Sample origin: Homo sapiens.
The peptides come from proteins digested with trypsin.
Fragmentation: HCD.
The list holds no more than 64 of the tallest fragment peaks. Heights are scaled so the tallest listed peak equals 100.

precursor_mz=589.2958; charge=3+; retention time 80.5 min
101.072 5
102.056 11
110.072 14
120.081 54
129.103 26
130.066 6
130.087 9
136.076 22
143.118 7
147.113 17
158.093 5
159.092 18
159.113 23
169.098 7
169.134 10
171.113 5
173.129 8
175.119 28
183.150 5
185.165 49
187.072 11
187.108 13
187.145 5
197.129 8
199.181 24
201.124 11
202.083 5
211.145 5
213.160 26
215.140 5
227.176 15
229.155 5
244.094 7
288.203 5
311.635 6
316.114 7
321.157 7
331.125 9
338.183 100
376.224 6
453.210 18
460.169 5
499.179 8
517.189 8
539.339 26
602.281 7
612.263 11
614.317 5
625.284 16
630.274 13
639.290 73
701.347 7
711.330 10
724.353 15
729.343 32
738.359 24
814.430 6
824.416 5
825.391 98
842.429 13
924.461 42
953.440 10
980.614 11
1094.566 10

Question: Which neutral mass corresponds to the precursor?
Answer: Multiplying (m/z − 1.00728) by 3 gives a neutral mass of 1764.866 Da.

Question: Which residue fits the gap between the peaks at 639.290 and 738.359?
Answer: The gap comes to 99.069. The residue that fits is valine (V), residue mass 99.068.

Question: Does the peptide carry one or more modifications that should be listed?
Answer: Modifications to report: none.

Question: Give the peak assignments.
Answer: 175.119 y1 +R, 338.183 y2 +Y, 453.210 y3 +D, 639.290 y4 +W, 738.359 y5 +V, 825.391 y6 +S, 924.461 y7 +V, 1094.566 y9 +GL, 213.160 b2 +IV, 729.343 b8, 842.429 b9 +L, 158.093 y1-NH3, 321.157 y2-NH3, 311.635 y4-NH3++, 711.330 b8-H2O, 824.416 b9-H2O, 185.165 a2, 701.347 a8, 814.430 a9, 143.118 int(GL-CO), 159.113 int(VS-CO), 169.098 int(VS-H2O), 171.113 int(GL), 187.072 int(GE), 187.108 int(VS), 202.083 int(SGG), 244.094 int(GGE), 316.114 int(GEE), 331.125 int(SGGE), 102.056 imm E, 136.076 imm Y, 159.092 imm W

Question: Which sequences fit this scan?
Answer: IVSGGEEGLVSVWDYR (prob. 99%)

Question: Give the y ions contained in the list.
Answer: y1, y2, y3, y4, y5, y6, y7 and y9.

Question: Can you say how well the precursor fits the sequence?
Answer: Calculated m/z 589.2967 implies an error of -1.5 ppm.